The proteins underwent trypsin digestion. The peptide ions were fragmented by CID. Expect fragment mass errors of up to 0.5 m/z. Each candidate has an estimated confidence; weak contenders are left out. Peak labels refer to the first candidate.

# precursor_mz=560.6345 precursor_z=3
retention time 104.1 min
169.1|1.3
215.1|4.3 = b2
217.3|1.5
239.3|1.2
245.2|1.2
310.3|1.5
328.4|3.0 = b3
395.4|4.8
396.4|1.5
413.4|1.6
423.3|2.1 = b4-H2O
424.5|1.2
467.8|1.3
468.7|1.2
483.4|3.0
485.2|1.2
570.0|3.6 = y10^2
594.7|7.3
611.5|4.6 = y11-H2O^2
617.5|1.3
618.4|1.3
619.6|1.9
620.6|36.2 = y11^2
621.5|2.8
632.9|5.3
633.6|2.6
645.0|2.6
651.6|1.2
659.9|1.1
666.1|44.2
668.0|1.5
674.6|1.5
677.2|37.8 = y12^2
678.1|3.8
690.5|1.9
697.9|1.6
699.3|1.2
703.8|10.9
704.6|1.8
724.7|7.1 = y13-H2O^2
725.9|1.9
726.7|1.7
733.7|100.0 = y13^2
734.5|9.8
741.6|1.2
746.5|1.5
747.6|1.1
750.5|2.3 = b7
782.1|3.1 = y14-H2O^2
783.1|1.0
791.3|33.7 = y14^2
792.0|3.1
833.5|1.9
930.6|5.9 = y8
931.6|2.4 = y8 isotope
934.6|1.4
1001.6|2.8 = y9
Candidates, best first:
- VDLITHAPSEDELLK (near certain, 99%)
Modified residues: none
Chemical formula: C74H122N18O26
Precursor mass error: +2.3 ppm
Explained intensity: 64%
Bonds covered: 7 of 14
From protein: D-3-phosphoglycerate dehydrogenase (serA, Q6MJ91)
Neutral mass: 1678.882 Da